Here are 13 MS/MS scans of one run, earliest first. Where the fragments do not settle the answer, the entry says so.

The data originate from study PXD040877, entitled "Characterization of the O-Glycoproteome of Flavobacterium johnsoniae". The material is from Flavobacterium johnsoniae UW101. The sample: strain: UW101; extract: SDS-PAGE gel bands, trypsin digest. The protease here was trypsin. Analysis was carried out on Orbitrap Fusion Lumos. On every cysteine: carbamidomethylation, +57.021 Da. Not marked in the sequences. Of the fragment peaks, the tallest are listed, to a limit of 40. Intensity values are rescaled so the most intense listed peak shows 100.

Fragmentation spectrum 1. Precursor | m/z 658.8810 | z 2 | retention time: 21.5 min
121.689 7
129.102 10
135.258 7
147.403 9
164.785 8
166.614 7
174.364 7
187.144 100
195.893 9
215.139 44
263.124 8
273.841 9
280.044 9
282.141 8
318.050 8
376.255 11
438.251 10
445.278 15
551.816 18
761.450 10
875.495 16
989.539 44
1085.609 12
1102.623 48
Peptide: TILNNGNTITKK
Match probability: 90%
Not ruled out: none
Organism: Flavobacterium johnsoniae
Matched peaks: 129.102: y1-H2O; 187.144: a2; 215.139: b2; 376.255: y3; 438.251: y8 2+; 551.816: y10 2+; 761.450: y7; 875.495: y8; 989.539: y9; 1102.623: y10

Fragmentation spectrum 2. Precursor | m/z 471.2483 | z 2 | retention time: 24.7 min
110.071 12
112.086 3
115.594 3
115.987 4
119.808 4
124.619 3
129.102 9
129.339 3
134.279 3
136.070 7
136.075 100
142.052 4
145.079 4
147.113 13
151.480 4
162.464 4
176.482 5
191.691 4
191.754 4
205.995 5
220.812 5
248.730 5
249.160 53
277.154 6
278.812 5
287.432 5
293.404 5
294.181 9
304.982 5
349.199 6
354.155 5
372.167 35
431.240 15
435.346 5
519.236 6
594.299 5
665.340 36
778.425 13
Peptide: YLAYHFK
Match probability: 99%
Not ruled out: none
Organism: Flavobacterium johnsoniae
Matched peaks: 110.071: immonium H; 129.102: y1-H2O; 136.075: immonium Y; 147.113: y1; 249.160: a2; 277.154: b2; 294.181: y2; 372.167: internal AYH; 431.240: y3; 519.236: internal AYHF; 594.299: y4; 665.340: y5; 778.425: y6

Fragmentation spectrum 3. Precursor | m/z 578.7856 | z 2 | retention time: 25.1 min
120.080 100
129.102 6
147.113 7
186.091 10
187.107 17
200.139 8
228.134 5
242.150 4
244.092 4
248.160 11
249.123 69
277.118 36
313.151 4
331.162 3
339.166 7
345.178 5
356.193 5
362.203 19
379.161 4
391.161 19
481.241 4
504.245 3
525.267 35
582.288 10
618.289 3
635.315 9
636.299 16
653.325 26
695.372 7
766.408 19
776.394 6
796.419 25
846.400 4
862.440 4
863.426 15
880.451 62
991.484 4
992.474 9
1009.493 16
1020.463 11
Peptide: FENLQYNTK
Match probability: 99%
Not ruled out: none
Organism: Flavobacterium johnsoniae
Matched peaks: 120.080: immonium F; 129.102: y1-H2O; 147.113: y1; 200.139: internal NL-CO; 228.134: internal NL; 242.150: internal LQ; 244.092: internal EN; 248.160: y2; 249.123: a2; 277.118: b2; 345.178: y3-NH3; 356.193: internal NLQ; 362.203: y3; 379.161: internal YNT; 391.161: b3; 504.245: b4; 525.267: y4; 635.315: y5-H2O; 636.299: y5-NH3; 653.325: y5; 766.408: y6; 862.440: y7-H2O; 863.426: y7-NH3; 880.451: y7; 991.484: y8-H2O; 992.474: y8-NH3; 1009.493: y8

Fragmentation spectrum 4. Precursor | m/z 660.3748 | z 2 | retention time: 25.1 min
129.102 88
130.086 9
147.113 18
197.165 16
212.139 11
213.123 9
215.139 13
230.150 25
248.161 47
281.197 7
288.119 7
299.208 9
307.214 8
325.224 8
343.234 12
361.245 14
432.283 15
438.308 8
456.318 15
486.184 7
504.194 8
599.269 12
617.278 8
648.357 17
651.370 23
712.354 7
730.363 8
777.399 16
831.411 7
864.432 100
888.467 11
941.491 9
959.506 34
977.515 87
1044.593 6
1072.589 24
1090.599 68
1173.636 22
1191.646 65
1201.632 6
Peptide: KTILSESEAITK
Match probability: 99%
Not ruled out: none
Organism: Flavobacterium johnsoniae
Matched peaks: 129.102: y1-H2O; 130.086: y1-NH3; 147.113: y1; 212.139: b2-H2O; 213.123: b2-NH3; 215.139: internal TI; 230.150: b2; 248.161: y2; 288.119: internal SEA; 325.224: b3-H2O; 343.234: b3; 361.245: y3; 432.283: y4; 438.308: b4-H2O; 456.318: b4; 648.357: y6; 651.370: parent-H2O 2+; 777.399: y7; 864.432: y8; 888.467: b8; 941.491: b9-H2O; 959.506: b9; 977.515: y9; 1044.593: a10; 1072.589: b10; 1090.599: y10; 1173.636: b11; 1191.646: y11

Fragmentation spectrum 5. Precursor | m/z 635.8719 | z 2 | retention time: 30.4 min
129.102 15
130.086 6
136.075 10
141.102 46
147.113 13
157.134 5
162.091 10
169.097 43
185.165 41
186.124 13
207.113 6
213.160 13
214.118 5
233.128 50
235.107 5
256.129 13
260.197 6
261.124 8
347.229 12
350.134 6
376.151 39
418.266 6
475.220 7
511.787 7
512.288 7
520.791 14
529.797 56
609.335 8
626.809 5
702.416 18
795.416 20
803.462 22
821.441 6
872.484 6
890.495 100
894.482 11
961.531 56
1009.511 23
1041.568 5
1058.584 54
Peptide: VIPASTGNLASLK
Match probability: 99%
Not ruled out: none
Organism: Flavobacterium johnsoniae
Matched peaks: 129.102: y1-H2O; 130.086: y1-NH3; 141.102: internal PA-CO; 147.113: y1; 169.097: internal PA; 185.165: a2; 213.160: b2; 256.129: internal PAS; 260.197: y2; 347.229: y3; 418.266: y4; 520.791: y11-H2O 2+; 529.797: y11 2+; 702.416: y7; 803.462: y8; 872.484: y9-H2O; 890.495: y9; 961.531: y10; 1058.584: y11

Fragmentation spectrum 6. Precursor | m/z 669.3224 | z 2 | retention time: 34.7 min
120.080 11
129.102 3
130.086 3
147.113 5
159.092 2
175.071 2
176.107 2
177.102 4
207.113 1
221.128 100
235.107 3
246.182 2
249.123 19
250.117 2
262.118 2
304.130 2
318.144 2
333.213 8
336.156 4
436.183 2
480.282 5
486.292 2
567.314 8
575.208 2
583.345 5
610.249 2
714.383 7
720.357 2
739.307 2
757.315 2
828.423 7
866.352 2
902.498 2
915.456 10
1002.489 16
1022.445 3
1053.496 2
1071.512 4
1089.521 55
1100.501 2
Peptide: TFSSSNFSFSVK
Match probability: 99%
Not ruled out: none
Organism: Flavobacterium johnsoniae
Matched peaks: 120.080: immonium F; 129.102: y1-H2O; 130.086: y1-NH3; 147.113: y1; 175.071: internal SS; 207.113: internal FS-CO; 221.128: a2; 235.107: internal FS; 246.182: y2; 249.123: b2; 262.118: internal NF; 318.144: b3-H2O; 333.213: y3; 336.156: b3; 436.183: internal SSNF; 480.282: y4; 567.314: y5; 714.383: y6; 828.423: y7; 915.456: y8; 1002.489: y9; 1071.512: y10-H2O; 1089.521: y10

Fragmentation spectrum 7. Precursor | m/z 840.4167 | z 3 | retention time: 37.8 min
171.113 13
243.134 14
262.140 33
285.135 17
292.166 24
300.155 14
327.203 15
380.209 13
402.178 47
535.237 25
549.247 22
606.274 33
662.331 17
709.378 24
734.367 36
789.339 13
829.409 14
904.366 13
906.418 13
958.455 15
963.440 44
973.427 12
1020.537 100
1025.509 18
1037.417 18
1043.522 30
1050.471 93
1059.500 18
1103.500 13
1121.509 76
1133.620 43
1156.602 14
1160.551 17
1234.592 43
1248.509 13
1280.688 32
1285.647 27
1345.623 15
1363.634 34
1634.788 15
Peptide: YKGLEFFGTIELASGGDKAGTDDK
Match probability: 99%
Not ruled out: none
Organism: Flavobacterium johnsoniae
Matched peaks: 171.113: internal GL; 243.134: internal LE; 262.140: y2; 292.166: b2; 300.155: internal GLE; 535.237: y5; 606.274: y6; 734.367: y7; 906.418: y9; 963.440: y10; 1025.509: b9-H2O; 1043.522: b9; 1050.471: y11; 1103.500: y12-H2O; 1121.509: y12; 1156.602: b10; 1234.592: y13; 1285.647: b11; 1345.623: y14-H2O; 1363.634: y14; 1634.788: y17

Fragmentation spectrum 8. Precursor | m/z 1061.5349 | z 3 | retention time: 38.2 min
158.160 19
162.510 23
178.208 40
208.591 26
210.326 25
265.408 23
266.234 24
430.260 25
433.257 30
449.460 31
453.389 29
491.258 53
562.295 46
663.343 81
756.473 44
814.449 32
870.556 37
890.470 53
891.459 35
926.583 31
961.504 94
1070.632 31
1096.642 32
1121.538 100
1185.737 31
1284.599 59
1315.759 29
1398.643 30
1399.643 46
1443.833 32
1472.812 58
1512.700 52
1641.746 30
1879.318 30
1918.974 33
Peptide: YIRPILLGSTVEEAQNNYCANLTANTTR
Match probability: 90%
Not ruled out: none
Organism: Flavobacterium johnsoniae
Matched peaks: 433.257: b3; 491.258: y4; 562.295: y5; 663.343: y6; 756.473: b6; 890.470: y8; 926.583: b8; 961.504: y9; 1121.538: y10; 1284.599: y11; 1398.643: y12; 1399.643: y12 13C; 1512.700: y13

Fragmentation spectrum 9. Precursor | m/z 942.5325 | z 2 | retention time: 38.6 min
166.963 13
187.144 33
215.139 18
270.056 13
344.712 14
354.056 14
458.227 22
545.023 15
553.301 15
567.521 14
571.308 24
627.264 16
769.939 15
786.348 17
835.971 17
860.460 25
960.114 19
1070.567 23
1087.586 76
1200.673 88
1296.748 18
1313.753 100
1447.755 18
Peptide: TIENILINLDKSNAAVR
Match probability: 90%
Not ruled out: none
Organism: Flavobacterium johnsoniae
Matched peaks: 187.144: a2; 215.139: b2; 458.227: b4; 553.301: b5-H2O; 571.308: b5; 860.460: y8; 1070.567: y10-NH3; 1087.586: y10; 1200.673: y11; 1313.753: y12

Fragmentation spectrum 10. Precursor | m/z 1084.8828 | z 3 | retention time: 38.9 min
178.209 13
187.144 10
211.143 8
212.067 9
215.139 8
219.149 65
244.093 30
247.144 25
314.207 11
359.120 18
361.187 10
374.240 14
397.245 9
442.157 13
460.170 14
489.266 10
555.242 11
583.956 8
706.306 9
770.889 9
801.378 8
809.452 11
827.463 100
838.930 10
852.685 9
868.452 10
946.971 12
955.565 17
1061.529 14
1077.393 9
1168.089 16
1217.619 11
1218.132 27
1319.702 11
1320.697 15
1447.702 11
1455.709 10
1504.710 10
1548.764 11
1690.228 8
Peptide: FVNEDTIVTIVETDKNDSNYKPLQDNLK
Match probability: 90%
Not ruled out: none
Organism: Flavobacterium johnsoniae
Matched peaks: 187.144: internal TI-CO; 211.143: internal PL; 215.139: internal TI; 219.149: a2; 244.093: internal NE; 247.144: b2; 314.207: internal TIV; 359.120: internal NED; 361.187: b3; 374.240: y3; 460.170: internal NEDT; 489.266: y4; 706.306: b6; 801.378: b7-H2O; 809.452: y7-H2O; 827.463: y7; 838.930: y14 2+; 946.971: y16 2+; 955.565: y8; 1168.089: y20 2+; 1217.619: y21 2+; 1319.702: y11; 1320.697: y11 13C; 1548.764: y13

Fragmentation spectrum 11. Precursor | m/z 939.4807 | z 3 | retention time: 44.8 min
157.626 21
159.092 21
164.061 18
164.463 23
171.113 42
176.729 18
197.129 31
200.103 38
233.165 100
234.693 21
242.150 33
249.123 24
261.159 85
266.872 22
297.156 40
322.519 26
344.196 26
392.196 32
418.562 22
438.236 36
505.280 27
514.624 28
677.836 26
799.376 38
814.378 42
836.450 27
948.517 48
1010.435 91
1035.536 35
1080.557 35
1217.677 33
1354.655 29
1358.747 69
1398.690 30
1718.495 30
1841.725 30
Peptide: IFTPAQEMQFAGHPIIGTSWVLMNK
Match probability: 60%
Not ruled out: none
Matched peaks: 159.092: immonium W; 233.165: a2; 261.159: b2; 297.156: internal PAQ; 344.196: b3-H2O; 392.196: y3; 505.280: y4; 1035.536: y9; 1358.747: y12

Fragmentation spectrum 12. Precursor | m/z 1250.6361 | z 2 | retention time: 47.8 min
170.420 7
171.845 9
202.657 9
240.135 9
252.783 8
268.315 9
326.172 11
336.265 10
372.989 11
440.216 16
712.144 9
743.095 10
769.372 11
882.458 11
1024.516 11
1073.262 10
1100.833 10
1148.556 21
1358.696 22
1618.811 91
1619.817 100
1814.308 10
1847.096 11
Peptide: DPLNDTLIPYPLPEEGTVTYPR
Match probability: 90%
Not ruled out: none
Organism: Flavobacterium johnsoniae
Matched peaks: 326.172: b3; 440.216: b4; 769.372: b7; 882.458: b8; 1148.556: y10; 1358.696: y12; 1618.811: y14; 1619.817: y14 13C

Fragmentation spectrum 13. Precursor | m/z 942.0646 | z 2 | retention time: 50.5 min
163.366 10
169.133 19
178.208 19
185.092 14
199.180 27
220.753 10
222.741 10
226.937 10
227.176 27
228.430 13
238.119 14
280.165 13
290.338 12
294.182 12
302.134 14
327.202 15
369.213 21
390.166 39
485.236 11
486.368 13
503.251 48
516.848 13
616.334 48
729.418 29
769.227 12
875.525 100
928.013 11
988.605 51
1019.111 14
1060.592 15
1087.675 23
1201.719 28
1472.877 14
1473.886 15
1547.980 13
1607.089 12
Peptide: ILSPSALNVIPYELIIK
Match probability: 90%
Not ruled out: none
Organism: Flavobacterium johnsoniae
Matched peaks: 199.180: a2; 227.176: b2; 327.202: internal LNV; 369.213: internal PSAL; 390.166: internal PYE; 486.368: y4; 503.251: internal IPYE; 616.334: internal PYELI; 729.418: internal PYELII; 875.525: y7; 988.605: y8; 1087.675: y9; 1201.719: y10; 1472.877: y13; 1473.886: y13 13C